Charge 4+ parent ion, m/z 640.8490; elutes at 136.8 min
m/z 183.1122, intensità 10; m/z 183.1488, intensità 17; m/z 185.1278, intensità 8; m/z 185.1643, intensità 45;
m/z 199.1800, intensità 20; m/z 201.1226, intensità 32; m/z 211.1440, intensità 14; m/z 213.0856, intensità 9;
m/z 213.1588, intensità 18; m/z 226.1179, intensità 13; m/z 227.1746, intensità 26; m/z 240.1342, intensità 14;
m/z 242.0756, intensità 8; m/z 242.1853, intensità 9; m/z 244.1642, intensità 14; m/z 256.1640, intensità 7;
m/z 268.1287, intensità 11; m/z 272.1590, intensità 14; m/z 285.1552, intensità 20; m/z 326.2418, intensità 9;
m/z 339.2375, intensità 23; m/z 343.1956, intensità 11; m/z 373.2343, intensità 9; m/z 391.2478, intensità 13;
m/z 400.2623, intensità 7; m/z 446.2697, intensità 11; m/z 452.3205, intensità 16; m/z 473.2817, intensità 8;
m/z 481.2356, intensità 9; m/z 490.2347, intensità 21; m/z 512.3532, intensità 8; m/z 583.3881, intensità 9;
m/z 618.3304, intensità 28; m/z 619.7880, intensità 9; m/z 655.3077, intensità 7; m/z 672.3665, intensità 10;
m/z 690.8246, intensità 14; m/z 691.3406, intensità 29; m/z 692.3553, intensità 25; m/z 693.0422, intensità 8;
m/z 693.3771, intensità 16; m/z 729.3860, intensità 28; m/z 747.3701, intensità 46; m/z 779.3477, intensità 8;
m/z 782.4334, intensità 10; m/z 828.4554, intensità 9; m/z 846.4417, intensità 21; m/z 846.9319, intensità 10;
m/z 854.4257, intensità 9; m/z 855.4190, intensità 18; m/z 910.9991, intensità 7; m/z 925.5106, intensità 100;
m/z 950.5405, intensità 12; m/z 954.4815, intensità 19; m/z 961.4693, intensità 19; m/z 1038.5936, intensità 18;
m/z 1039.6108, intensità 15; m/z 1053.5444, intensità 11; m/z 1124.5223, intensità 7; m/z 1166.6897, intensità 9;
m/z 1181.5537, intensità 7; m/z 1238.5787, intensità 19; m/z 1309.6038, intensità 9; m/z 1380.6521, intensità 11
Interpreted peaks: 747.37 (y6); 618.33 (y5); 490.23 (y4); 846.44 (y7); 285.16 (b3); 1238.58 (y11); 961.47 (y8); 272.16 (int SLA); 690.82 (y13^2+); 268.13 (b3-NH3); 343.20 (int SLAA); 1380.65 (y13); 846.93 (y16^2+); 619.79 (y11^2+); 481.24 (y8^2+); 1309.60 (y12); 1181.55 (y10); 1124.52 (y9); 655.31 (y12^2+); 256.16 (int LAA)
Suggested sequence: NGLSLAALKKALAAGGYDVEKNNSR
ID confidence: 99%
Formula: C110H186N34O36
Calculated mass: 2559.3769 Da
Share of listed intensity explained: 29%
Bonds covered: 12 of 24
Observed mass: 2559.367 Da
Stretches of unproven order: N1-L3, S4-K9, K10-L12, N22-R25

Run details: Biological source: Homo sapiens. The sample: material: colon mucosa biopsy (sigmoid); clinical group: ulcerative colitis (non-inflamed tissue); method: nanoLC C18, Q Exactive Plus, positive DDA, label-free. Enzyme used for proteolysis: trypsin. Peptides were fragmented with HCD.